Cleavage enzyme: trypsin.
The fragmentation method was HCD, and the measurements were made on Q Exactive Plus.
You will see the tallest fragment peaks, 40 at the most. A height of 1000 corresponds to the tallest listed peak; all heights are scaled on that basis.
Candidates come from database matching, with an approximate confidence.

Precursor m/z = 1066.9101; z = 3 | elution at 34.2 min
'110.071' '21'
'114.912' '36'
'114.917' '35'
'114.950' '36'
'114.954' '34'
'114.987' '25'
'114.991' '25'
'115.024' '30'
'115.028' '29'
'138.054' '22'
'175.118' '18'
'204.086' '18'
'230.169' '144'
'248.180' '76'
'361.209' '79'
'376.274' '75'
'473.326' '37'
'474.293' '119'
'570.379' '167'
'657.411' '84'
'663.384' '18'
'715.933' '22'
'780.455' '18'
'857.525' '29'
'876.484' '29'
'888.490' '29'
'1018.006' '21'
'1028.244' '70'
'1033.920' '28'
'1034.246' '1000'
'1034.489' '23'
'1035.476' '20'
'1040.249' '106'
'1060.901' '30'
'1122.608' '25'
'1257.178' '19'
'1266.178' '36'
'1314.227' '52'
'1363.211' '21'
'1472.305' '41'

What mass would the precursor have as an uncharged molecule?
The value is 3197.708 Da, the product of (m/z − 1.00728) and 3.

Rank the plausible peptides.
[TMT6plex]-MLPQAK[TMT6plex]ES[Phospho]SEESK[TMT6plex]ESISPPK[TMT6plex]
Estimated probability: 95%

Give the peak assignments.
m/z 376.27: y1
m/z 473.33: y2
m/z 570.38: y3
m/z 657.41: y4
m/z 857.53: y6
m/z 715.93: y9²⁺
m/z 780.46: y10²⁺
m/z 888.49: y12²⁺
m/z 1363.21: y18²⁺
m/z 361.21: b1
m/z 474.29: b2
m/z 1314.23: y18-H3PO4²⁺
m/z 663.38: b8-H3PO4²⁺
m/z 1122.61: b14-H3PO4²⁺
m/z 1266.18: b17-H3PO4²⁺
m/z 1034.25: p-H3PO4³⁺
m/z 1060.90: p-H2O³⁺
m/z 230.17: tag ion

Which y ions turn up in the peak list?
y1, y2, y3, y4, y6, y9, y10, y12 and y18.